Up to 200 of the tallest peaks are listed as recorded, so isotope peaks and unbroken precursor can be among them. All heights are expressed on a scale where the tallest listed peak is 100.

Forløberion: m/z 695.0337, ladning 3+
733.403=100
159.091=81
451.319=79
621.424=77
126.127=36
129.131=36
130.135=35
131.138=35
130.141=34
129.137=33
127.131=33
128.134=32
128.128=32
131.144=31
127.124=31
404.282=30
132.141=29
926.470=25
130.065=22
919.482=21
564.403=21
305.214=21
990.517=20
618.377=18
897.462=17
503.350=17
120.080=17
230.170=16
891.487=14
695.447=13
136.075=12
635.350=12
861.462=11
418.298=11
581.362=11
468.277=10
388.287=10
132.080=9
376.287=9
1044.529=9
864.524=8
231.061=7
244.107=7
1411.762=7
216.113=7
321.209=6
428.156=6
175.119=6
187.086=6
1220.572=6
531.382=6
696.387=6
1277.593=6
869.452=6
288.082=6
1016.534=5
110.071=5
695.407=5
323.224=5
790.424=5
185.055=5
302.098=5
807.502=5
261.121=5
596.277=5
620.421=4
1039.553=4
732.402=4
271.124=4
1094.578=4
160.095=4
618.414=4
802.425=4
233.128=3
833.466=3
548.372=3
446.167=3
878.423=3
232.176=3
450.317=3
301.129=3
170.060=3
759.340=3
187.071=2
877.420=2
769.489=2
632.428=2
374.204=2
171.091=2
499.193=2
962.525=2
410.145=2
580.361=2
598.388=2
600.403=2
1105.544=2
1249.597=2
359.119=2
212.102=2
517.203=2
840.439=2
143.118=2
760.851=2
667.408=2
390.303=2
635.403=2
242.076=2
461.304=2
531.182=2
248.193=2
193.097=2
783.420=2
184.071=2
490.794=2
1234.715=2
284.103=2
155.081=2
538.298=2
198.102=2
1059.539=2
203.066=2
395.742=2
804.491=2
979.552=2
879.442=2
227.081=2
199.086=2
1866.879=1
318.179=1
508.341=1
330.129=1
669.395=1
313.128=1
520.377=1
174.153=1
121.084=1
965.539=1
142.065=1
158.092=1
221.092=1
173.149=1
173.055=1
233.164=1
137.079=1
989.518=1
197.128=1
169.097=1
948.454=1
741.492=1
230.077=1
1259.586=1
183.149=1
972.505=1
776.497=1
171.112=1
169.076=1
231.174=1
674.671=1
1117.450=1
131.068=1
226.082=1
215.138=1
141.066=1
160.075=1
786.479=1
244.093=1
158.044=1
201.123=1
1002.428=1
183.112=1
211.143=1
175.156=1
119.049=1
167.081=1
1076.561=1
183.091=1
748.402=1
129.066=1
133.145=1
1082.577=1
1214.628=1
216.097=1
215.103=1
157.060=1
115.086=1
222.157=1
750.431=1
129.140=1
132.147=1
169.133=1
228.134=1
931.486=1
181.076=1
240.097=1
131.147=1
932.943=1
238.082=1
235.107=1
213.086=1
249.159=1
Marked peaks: y1 +R at 175.119 | y4 +YIS at 538.298 | y5 +P at 635.350 | y5++ at 318.179 | y7 +YA at 869.452 | y8 +G at 926.470 | y9 +I at 1039.553 | b1 +(+304.21)-Y at 468.277 | b2 +L at 581.362 | b4 +N(+0.98)S at 783.420 | b5 +G at 840.439 | b6 +G at 897.462 | b7 +F at 1044.529 | b9 +IG at 1214.628 | y1-NH3 at 158.092 | a7 at 1016.534 | imm(F) at 120.080 | imm(Y) at 136.075 | intact tag at 305.214 | reporter ion at 126.127 | reporter ion at 127.124 | reporter ion at 127.131 | reporter ion at 128.128 | reporter ion at 128.134 | reporter ion at 129.131 | reporter ion at 129.137 | reporter ion at 129.140 | reporter ion at 130.135 | reporter ion at 130.141 | reporter ion at 131.138 | reporter ion at 131.144 | reporter ion at 131.147 | reporter ion at 132.141 | reporter ion at 132.147 | reporter ion at 133.145 | imm(F) isotope at 121.084 | imm(Y) isotope at 137.079
Possible identities:
1) (+304.21)-YLN(+0.98)SGGFIGYAPYISR (0.90)
Modified residues: a TMTpro tag on the N-terminus and deamidation on N3 | Formula: C92[13C]7H144N20[15N]2O27 | Intensity explained: 38% | Cleavages seen: 11 of 15 | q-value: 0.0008 | Protein's organism: Mus musculus | Order not fixed by the main ion series: N3-S4, Y10-A11, Y13-S15

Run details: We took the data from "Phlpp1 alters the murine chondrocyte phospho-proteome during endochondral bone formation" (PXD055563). The biological material was derived from Mus musculus. Conditions of this sample: material: chondrocytes; extract: total protein (unenriched); fraction: 12. Peptides were generated by digestion with trypsin. For these measurements the instrument was Orbitrap Fusion Lumos.